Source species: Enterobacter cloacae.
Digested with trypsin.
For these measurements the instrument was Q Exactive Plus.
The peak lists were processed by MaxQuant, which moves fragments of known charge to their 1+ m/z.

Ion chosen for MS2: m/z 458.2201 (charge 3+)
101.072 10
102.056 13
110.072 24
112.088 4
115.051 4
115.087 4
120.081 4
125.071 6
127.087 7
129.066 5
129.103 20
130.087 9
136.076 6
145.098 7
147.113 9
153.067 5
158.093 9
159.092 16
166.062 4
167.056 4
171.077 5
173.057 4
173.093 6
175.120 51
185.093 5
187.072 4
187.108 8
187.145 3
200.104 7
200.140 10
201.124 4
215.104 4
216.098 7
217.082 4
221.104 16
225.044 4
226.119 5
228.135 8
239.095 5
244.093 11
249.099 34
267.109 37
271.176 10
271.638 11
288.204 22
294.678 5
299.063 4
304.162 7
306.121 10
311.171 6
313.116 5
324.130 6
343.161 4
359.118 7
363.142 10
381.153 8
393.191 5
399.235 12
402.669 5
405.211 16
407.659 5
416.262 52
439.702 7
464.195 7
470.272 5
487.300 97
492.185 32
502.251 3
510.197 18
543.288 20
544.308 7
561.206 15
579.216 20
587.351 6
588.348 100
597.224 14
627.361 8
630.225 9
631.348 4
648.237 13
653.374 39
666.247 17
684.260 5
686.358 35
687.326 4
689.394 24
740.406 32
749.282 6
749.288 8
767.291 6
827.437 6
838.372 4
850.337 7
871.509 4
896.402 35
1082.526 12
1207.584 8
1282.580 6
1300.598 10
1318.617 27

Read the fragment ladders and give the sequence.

The precursor at m/z 458.2201, charge 3+, has a neutral mass of 1371.638 Da.

Starting from water plus a proton (19.018), the y series reads from the C-terminus:
y1 175.120: +156.102 = R
y2 288.204: +113.084 = L/I
y3 416.262: +128.058 = Q
y4 487.300: +71.038 = A
y5 588.348: +101.048 = T
y6 689.394: +101.046 = T
Last y ion to whole peptide (MH+): 683.25 = a gap, not read here

Series: b; read from: N-terminus; start: a proton (1.007):
b2 267.109: +266.102 = a gap, perhaps E + H
b3 324.130: +57.021 = G
b4 381.153: +57.023 = G
b5 510.197: +129.044 = E
b6 597.224: +87.027 = S
b7 684.260: +87.036 = S

These singly charged ions give only part of the sequence: (266.102 Da)GGESSTTAQLR. Each L may be isoleucine.

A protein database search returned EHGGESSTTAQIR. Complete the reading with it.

266.102 Da is EH, whose residues add up to 266.102.
Peptide mass: 1371.638 Da (calculated).

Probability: 99%
Identified fragments:
- y1, 175.120
- y2, 288.204
- y3, 416.262
- y4, 487.300
- y5, 588.348
- y5++, 294.678
- y6, 689.394
- b2, 267.109
- b3, 324.130
- b4, 381.153
- b5, 510.197
- b6, 597.224
- b7, 684.260
- y1-NH3, 158.093
- y2-NH3, 271.176
- y3-NH3, 399.235
- y4-NH3, 470.272
- b2-H2O, 249.099
- b3-H2O, 306.121
- b4-H2O, 363.142
- b5-H2O, 492.185
- b6-H2O, 579.216
- b7-H2O, 666.247
- b8-H2O, 767.291
- a1, 102.056
- int. GG, 115.051
- int. TA-CO, 145.098
- int. TA, 173.093
- int. GE, 187.072
- int. AQ, 200.104
- int. ES, 217.082
- int. GGE, 244.093
- imm Q, 101.072
- imm H, 110.072
- imm R-NH3, 112.088